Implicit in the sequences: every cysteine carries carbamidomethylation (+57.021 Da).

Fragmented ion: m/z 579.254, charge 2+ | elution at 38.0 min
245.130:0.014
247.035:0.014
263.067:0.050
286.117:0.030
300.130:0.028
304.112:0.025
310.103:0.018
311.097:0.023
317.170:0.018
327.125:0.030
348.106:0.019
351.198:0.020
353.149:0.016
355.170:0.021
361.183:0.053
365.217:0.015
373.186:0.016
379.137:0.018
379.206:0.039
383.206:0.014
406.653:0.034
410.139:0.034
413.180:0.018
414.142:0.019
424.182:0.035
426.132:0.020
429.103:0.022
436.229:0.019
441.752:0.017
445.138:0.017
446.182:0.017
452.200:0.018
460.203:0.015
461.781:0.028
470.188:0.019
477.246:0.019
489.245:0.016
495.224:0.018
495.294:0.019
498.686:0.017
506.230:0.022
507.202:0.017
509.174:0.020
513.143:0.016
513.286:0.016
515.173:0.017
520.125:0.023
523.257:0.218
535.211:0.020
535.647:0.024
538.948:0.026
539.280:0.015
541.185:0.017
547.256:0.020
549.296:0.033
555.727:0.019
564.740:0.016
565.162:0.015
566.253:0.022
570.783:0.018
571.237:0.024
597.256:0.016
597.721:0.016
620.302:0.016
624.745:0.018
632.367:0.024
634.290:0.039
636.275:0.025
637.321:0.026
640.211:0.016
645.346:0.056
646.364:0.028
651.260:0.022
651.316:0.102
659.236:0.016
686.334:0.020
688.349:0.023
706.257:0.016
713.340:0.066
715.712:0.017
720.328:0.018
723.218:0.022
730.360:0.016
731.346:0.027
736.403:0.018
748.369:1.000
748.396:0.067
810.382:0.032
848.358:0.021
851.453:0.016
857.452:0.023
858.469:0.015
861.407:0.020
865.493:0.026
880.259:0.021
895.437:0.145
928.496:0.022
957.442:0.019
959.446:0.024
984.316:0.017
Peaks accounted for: 379.21: y3+ +FGR, 436.23: y4+ +G, 523.26: y5+ +S, 651.32: y6+ +Q, 748.37: y7+ +P, 895.44: y8+ +F, 263.07: b2+ +DM[Oxidation], 410.14: b3+ +F, 506.23: y5-NH3+, 634.29: y6-NH3+, 730.36: y7-H2O+, 731.35: y7-NH3+, 547.26: precursor-CH4SO++, 373.19: int. FPQ
Likeliest peptide: DM[Oxidation]FPQSGFGR
Probability correct: 0.99
Could also be: none
Modifications: oxidation on M2
Elemental formula: C50H72N14O16S
Calculated monoisotopic mass: 1156.4971 Da
Explained intensity: 48%
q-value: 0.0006
Precursor neutral mass: 1156.493 Da
Stretches of unproven order: D1-M2, F8-R10

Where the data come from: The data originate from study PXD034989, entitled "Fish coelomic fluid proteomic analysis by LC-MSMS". Protease used: trypsin. The instrument used was timsTOF Pro.